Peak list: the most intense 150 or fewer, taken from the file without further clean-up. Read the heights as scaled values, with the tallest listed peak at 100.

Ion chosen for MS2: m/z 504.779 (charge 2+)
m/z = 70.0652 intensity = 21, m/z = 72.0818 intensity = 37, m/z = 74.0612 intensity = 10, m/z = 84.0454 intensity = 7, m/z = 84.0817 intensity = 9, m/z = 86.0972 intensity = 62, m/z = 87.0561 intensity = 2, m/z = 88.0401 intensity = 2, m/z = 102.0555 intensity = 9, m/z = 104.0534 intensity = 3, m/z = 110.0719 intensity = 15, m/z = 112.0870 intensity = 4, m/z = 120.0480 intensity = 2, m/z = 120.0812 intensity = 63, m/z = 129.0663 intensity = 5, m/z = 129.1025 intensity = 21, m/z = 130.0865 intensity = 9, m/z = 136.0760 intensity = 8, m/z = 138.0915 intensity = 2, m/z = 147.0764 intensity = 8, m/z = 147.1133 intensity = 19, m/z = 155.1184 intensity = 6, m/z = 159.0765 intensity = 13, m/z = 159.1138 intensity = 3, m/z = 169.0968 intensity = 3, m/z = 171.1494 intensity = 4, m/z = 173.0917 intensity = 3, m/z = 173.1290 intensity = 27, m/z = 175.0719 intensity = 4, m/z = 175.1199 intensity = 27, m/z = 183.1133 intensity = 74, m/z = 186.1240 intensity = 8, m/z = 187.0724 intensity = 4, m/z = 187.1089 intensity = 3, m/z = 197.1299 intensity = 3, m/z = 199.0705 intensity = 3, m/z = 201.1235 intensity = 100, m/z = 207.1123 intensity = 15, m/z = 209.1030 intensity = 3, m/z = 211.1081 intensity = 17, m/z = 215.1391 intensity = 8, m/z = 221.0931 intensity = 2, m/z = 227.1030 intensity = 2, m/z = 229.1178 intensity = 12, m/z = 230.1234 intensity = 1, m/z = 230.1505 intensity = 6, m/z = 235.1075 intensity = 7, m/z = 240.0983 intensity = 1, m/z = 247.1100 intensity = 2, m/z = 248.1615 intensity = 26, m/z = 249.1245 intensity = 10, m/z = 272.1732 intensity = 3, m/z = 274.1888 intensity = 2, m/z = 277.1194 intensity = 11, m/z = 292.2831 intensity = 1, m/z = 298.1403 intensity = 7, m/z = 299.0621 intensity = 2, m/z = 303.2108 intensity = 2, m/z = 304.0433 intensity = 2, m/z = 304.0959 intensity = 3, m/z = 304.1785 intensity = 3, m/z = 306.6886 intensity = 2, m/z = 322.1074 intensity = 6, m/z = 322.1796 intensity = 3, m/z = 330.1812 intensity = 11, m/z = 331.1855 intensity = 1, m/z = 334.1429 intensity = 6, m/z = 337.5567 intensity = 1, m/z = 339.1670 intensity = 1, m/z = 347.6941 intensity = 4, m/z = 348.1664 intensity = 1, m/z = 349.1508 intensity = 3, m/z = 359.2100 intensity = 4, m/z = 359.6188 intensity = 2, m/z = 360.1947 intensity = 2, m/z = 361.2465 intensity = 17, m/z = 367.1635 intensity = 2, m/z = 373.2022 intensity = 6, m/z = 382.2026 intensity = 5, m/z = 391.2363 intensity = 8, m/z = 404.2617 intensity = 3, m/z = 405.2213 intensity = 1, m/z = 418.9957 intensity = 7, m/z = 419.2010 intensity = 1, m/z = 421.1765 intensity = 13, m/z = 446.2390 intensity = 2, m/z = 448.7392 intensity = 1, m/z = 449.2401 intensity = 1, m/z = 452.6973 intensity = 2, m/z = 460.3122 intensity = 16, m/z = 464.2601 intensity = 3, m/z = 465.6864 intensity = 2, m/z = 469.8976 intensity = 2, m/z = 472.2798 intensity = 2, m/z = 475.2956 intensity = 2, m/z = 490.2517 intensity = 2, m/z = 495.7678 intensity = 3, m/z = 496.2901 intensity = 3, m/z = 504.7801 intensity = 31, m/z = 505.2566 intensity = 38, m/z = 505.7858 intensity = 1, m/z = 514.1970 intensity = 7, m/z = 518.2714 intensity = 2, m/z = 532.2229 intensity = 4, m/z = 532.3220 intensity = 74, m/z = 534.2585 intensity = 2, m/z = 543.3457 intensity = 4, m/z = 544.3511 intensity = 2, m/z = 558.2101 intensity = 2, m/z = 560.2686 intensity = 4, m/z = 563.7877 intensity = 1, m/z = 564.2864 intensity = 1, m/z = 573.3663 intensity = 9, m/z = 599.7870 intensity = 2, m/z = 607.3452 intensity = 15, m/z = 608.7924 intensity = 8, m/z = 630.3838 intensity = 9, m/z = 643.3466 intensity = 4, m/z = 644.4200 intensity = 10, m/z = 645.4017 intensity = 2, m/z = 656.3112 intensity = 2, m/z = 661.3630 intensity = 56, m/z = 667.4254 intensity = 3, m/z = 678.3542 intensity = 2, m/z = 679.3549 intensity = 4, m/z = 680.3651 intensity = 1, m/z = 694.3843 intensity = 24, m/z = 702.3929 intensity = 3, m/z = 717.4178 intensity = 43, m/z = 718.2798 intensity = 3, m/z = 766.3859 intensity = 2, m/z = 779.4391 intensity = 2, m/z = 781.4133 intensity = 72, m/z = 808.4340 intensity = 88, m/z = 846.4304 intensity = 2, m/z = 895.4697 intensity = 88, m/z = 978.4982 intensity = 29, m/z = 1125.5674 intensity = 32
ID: LSFEGATKR (99%)
Formula: C44H73N13O14
Intensity explained: 54%
Backbone bonds with an ion: 8 of 8
Organism: Homo sapiens
Measured neutral mass: 1007.543 Da
Peak assignments: 74.0612 Imm-T | 84.0454 Imm-E-H2O | 84.0817 Imm-K-NH3 | 86.0972 Imm-L/I | 102.0555 Imm-E | 112.0870 Imm-R-NH3 | 120.0812 Imm-F | 129.0663 internal GA | 159.0765 internal EG-CO | 173.0917 internal AT | 173.1290 a2+ | 175.1199 y1+ | 183.1133 b2-H2O+ | 187.0724 internal EG | 201.1235 b2+ | 207.1123 internal SF-CO | 230.1505 internal TK | 235.1075 internal SF | 249.1245 internal FE-CO | 277.1194 internal FE | 303.2108 y2+ | 322.1796 y6-H2O++ | 330.1812 b3-H2O+ | 331.1855 b3-H2O+ isotope | 334.1429 internal FEG | 404.2617 y3+ | 421.1765 internal SFEG | 475.2956 y4+ | 495.7678 p-H2O++ | 504.7801 p++ | 532.3220 y5+ | 534.2585 b5+ | 643.3466 y6-H2O+ | 661.3630 y6+ | 808.4340 y7+ | 895.4697 y8+

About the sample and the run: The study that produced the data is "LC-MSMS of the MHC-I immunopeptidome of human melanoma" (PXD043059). Sample from Homo sapiens. The sample: extract: MHC class I immunoprecipitated peptides. No protease was added before measurement. MS/MS acquired on orbitrap.